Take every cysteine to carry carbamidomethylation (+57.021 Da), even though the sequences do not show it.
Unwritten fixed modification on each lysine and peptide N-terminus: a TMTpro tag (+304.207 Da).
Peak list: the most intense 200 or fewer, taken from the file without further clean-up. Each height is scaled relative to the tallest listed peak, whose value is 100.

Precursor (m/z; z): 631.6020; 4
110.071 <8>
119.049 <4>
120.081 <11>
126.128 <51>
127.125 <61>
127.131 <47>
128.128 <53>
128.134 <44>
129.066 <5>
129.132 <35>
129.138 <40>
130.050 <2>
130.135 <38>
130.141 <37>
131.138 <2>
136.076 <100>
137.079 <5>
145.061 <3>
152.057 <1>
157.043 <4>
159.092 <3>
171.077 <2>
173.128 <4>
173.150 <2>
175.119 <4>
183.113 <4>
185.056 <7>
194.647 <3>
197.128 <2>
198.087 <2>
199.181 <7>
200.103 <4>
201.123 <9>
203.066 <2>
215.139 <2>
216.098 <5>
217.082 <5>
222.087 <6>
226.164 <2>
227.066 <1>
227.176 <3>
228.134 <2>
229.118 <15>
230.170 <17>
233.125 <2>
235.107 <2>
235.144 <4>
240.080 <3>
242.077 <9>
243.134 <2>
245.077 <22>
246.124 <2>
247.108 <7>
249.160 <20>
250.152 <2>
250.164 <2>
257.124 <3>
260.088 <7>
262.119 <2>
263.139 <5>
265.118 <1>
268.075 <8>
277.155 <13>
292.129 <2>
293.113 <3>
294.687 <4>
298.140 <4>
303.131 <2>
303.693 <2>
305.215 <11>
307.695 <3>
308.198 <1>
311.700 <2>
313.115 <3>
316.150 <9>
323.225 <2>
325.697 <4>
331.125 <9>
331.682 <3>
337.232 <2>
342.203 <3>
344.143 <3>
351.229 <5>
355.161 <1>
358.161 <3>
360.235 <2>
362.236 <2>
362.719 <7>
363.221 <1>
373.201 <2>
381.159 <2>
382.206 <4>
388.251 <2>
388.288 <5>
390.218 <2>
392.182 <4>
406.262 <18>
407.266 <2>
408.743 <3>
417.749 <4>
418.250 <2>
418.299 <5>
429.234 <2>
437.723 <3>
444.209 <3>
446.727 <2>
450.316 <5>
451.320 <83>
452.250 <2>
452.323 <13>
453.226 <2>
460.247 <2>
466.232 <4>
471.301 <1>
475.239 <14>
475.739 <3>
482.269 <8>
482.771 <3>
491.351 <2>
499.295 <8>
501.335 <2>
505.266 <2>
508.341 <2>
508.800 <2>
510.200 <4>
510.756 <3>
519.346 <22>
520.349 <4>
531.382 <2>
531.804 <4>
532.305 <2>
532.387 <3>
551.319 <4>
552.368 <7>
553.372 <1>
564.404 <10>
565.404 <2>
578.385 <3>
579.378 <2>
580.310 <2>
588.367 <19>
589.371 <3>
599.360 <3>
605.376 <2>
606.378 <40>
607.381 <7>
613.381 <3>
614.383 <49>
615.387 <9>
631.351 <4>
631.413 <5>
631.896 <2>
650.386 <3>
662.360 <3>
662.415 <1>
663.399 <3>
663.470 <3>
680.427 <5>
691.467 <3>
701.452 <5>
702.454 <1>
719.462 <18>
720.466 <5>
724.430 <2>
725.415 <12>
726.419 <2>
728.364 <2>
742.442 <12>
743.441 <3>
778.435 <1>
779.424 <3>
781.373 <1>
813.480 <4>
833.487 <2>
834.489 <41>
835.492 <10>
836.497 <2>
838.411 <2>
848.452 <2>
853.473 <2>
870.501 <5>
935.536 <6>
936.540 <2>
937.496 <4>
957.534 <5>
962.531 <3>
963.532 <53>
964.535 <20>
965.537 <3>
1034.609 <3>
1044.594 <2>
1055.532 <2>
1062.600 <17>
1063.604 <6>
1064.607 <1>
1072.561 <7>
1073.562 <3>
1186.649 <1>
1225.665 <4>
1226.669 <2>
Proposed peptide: TLSLDEVYLIDSGAQYK
Confidence: very high, 99%
Not ruled out: -
Calculated mass: 2522.3765 Da; Explained intensity: 78%; Cleavages seen: 15 of 16; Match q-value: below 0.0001; Source protein: Xaa-Pro aminopeptidase 1 (XPNPEP1, Q9NQW7); Protein's organism: Homo sapiens
Assigned peaks: 126.13 tag reporter, 127.13 tag reporter, 127.13 tag reporter, 128.13 tag reporter, 128.13 tag reporter, 129.07 GA internal, 129.13 tag reporter, 129.14 tag reporter, 130.14 tag reporter, 130.14 tag reporter, 131.14 tag reporter, 136.08 Y immonium, 137.08 Y immonium M+1, 145.06 SG internal, 173.13 LS-CO internal, 183.11 LS-H2O internal, 185.06 DS-H2O internal, 198.09 SGA-H2O internal, 199.18 LI-CO internal, 200.10 AQ internal, 201.12 LS internal, 203.07 DS internal, 216.10 SGA internal, 217.08 DE-CO internal, 226.16 y1^2, 227.07 DE-H2O internal, 227.18 LI internal, 229.12 LD internal, 235.14 VY-CO internal, 242.08 DSG-H2O internal, 245.08 DE internal, 249.16 YL-CO internal, 250.16 YL-CO internal M+1, 257.12 GAQ internal, 260.09 DSG internal, 263.14 VY internal, 277.16 YL internal, 292.13 QY internal, 298.14 SLD-H2O internal, 305.22 tag ion, 307.70 y2^2, 308.20 y2^2 M+1, 316.15 SLD internal, 331.13 DSGA internal, 342.20 LID internal, 344.14 DEV internal, 358.16 LDE internal, 392.18 EVY internal, 406.26 b1, 407.27 b1 M+1, 429.23 LSLD internal, 451.32 y1, 452.32 y1 M+1, 491.35 a2, 501.34 b2-H2O, 505.27 EVYL internal, 519.35 b2, 520.35 b2 M+1, 578.39 a3, 588.37 b3-H2O, 589.37 b3-H2O M+1, 606.38 b3, 607.38 b3 M+1, 614.38 y2, 615.39 y2 M+1, 691.47 a4, 701.45 b4-H2O, 702.45 b4-H2O M+1, 719.46 b4, 720.47 b4 M+1, 724.43 y3-H2O, 725.42 y3-NH3, 726.42 y3-NH3 M+1, 742.44 y3, 743.44 y3 M+1, 813.48 y4, 834.49 b5, 835.49 b5 M+1, 836.50 b5 M+2, 853.47 y5-NH3, 870.50 y5, 935.54 a6, 936.54 a6 M+1, 957.53 y6, 963.53 b6, 964.54 b6 M+1, 965.54 b6 M+2, 1034.61 a7, 1044.59 b7-H2O, 1055.53 y7-NH3, 1062.60 b7, 1063.60 b7 M+1, 1064.61 b7 M+2, 1072.56 y7, 1073.56 y7 M+1, 1225.67 b8, 1226.67 b8 M+1

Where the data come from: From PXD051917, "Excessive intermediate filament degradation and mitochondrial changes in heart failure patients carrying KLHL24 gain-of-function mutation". The sample was obtained from Homo sapiens. Cardiomyocytes were lysed in SDS, reduced, alkylated, digested with trypsin, labelled with TMTpro, pooled and split into 20 high-pH fractions. FFPE heart tissue was digested label-free. Both were run on nanoLC C18 with Orbitrap Exploris 480 DDA. Peptides were generated by digestion with trypsin. Fragment spectra were generated by HCD and measured on Orbitrap Exploris 480.